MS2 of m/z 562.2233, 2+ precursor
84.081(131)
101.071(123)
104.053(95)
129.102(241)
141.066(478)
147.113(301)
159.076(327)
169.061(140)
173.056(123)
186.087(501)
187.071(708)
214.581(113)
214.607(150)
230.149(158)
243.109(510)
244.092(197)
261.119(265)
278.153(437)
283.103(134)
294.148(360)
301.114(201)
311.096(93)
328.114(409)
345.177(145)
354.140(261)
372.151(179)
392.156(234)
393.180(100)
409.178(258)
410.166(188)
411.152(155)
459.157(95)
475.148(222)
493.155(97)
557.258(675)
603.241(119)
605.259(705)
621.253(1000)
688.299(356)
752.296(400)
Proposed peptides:
1. ADGQMPDDM[Oxidation]K, 0.80
2. ADGQM[Oxidation]PDDMK, 0.20
From protein: Rhodopsin kinase GRK1 (Grk1, Q9WVL4)
Marked peaks (top candidate):
m/z 84.081: immonium K-17
m/z 101.071: immonium Q
m/z 104.053: immonium M
m/z 129.102: y1-18
m/z 147.113: y1
m/z 159.076: a2
m/z 169.061: b2-18
m/z 173.056: internal-DG
m/z 186.087: internal-GQ
m/z 187.071: b2
m/z 230.149: y2-64
m/z 244.092: b3
m/z 294.148: y2
m/z 301.114: internal-DGQ
m/z 328.114: internal-PDD
m/z 345.177: y3-64
m/z 354.140: b4-18
m/z 372.151: b4
m/z 409.178: y3
m/z 459.157: internal-MPDD
m/z 475.148: internal-PDDM[Oxidation]
m/z 557.258: y5-64
m/z 603.241: y5-18
m/z 621.253: y5
m/z 688.299: y6-64
m/z 752.296: y6

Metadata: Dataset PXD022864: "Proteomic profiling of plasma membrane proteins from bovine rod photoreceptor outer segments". The study covers Bos taurus and Mus musculus. Enzymatic digestion was performed using trypsin. Recorded with HCD fragmentation (instrument: Q Exactive HF).